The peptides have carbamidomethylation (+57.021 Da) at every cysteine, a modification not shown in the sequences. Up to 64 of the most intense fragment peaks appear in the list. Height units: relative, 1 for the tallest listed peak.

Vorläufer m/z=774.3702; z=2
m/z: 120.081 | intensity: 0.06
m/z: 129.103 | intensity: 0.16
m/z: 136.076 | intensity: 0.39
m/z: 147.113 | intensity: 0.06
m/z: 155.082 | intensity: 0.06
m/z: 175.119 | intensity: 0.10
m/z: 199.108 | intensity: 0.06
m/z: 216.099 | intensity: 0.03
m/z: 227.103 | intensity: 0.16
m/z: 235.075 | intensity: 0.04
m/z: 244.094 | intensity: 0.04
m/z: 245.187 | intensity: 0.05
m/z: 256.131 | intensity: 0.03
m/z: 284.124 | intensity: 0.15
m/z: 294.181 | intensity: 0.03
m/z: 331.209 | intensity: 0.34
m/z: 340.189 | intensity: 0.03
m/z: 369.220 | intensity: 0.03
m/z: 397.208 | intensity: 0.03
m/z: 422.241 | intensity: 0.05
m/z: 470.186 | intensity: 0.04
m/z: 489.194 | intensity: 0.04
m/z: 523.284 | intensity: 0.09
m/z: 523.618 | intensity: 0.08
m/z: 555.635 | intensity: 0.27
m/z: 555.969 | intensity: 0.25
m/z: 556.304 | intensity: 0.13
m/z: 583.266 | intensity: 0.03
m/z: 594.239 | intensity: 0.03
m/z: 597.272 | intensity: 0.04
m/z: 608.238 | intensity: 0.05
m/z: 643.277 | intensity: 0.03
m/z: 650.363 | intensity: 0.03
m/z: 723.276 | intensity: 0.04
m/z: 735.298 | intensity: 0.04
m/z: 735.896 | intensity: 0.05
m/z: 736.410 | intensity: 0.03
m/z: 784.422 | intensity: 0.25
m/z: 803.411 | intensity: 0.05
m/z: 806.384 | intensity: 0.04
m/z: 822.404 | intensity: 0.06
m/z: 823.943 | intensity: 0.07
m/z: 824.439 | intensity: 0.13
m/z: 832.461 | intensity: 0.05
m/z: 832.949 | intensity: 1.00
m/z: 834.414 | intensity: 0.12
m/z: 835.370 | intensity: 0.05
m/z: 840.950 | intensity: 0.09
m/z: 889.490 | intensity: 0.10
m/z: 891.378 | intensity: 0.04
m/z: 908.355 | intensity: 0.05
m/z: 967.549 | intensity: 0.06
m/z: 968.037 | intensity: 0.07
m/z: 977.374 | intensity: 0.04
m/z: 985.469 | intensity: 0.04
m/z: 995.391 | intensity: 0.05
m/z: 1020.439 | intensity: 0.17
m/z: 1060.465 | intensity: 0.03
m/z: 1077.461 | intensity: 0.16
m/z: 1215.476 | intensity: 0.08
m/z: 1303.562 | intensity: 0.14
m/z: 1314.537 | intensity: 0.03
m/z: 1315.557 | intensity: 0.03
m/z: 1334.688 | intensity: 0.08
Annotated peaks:
ion	m/z
y2 +IL	245.19
b2 +NE	244.09
b6	735.30
b9 +VGE	1020.44
b10 +G	1077.46
b12 +PE	1303.56
b12-H2O^2	643.28
a2	216.10
imm Y	136.08
Putative peptide: NEGRDYVGEGPEIL [moderate, 75%]

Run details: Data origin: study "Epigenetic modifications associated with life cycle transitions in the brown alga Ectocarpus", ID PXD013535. The sample was sourced from Ectocarpus siliculosus. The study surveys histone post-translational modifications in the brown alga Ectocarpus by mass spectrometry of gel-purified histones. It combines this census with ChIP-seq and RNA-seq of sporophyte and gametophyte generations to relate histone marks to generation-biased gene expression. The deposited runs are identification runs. Histones acid-extracted from isolated nuclei, TCA-precipitated, separated on 14% SDS-PAGE; bands excised and digested with trypsin/LysC (or chymotrypsin, ArgC, elastase); nanoLC-MS/MS on Q Exactive HF-X or TripleTOF 6600, Mascot search. The sample: strain: Ec32; material: histones from isolated nuclei; extract: acid-extracted histones, SDS-PAGE gel band, protease digest. Proteolysis: trypsin. Fragmentation was carried out by HCD, with Q Exactive HF-X as the instrument.